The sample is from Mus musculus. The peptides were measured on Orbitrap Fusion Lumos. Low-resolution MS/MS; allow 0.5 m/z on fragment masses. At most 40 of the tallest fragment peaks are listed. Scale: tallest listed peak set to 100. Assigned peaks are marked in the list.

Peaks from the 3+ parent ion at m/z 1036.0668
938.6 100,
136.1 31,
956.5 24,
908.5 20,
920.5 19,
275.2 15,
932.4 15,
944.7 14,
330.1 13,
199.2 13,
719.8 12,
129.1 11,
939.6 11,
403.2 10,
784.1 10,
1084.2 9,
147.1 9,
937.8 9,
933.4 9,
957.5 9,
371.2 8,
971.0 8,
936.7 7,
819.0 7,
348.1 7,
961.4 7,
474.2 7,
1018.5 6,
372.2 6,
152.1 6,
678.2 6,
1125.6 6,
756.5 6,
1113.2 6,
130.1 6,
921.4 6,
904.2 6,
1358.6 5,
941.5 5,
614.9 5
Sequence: none found
Observed mass: 3105.179 Da